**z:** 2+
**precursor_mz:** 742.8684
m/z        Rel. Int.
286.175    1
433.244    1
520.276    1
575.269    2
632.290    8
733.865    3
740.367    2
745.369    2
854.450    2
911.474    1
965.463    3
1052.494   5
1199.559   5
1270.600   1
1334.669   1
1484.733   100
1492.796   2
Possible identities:
1) K(hib)AFSGYLGPDESK	strong
PTMs: hydroxyisobutyrylation on K1
Chemical formula: C67H101N15O23
Calculated monoisotopic mass: 1483.7195 Da
Precursor error: +1.9 ppm
Intensity explained: 95%
Species: Mus musculus
Precursor neutral mass: 1483.722 Da
Peak annotations: 1484.733 -> prec; 632.290 -> y6; 1052.494 -> y10; 1199.559 -> y11; 733.865 -> prec-H2O^2+; 965.463 -> y9; 740.367 -> b6; 575.269 -> y5; 745.369 -> y7; 1270.600 -> y12; 433.244 -> b3; 286.175 -> b2; 520.276 -> b4

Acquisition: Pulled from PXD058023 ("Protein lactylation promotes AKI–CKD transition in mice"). Organism of origin: Mus musculus. Sample conditions: material: kidney. The peptides result from digestion with trypsin. Spectra were acquired on timsTOF Pro. Multiply charged fragments may be listed at their singly charged m/z, since the data were charge-deconvoluted.